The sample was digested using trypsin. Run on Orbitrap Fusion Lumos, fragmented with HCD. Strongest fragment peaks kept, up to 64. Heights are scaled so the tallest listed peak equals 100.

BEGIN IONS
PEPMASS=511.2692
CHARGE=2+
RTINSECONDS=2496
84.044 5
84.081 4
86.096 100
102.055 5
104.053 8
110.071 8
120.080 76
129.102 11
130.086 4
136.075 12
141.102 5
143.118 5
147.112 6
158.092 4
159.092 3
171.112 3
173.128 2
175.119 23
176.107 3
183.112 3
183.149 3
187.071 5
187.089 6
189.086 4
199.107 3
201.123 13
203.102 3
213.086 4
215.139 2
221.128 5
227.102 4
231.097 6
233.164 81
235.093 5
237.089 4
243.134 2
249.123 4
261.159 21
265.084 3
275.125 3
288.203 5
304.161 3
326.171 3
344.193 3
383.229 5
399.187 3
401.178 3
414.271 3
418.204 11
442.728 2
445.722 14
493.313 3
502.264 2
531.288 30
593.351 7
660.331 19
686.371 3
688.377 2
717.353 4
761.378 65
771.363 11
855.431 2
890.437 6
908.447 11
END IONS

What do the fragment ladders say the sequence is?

Converting the precursor at m/z 511.2692 (2+) to neutral mass gives 1020.524 Da.

Series: y; read from: C-terminus; start: water plus a proton (19.018):
y1 175.119: +156.101 = R
y2 304.161: +129.042 = E
y3 418.204: +114.043 = N
y4 531.288: +113.084 = L/I
y5 660.331: +129.043 = E
y6 761.378: +101.047 = T
y7 908.447: +147.069 = F
Whole peptide (MH+) minus the last y ion: 113.08 = L/I

IFTELNER matches; calculated mass 1020.524 Da. The steps do not tell L from I, so the letters chosen there are not shown by the ladders.

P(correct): 99%
Peak identities: 175.12: y1 +R | 304.16: y2 +E | 418.20: y3 +N | 531.29: y4 +L | 660.33: y5 +E | 761.38: y6 +T | 908.45: y7 +F | 261.16: b2 +IF | 158.09: y1-NH3 | 401.18: y3-NH3 | 890.44: y7-H2O | 445.72: y7-H2O 2+ | 344.19: b3-H2O | 233.16: a2 | 502.26: precursor-H2O 2+ | 203.10: TE-CO internal | 213.09: TE-H2O internal | 215.14: EL-CO internal | 221.13: FT-CO internal | 231.10: TE internal | 243.13: EL internal | 249.12: FT internal | 84.04: immonium E-H2O | 86.10: immonium L/I | 102.06: immonium E | 120.08: immonium F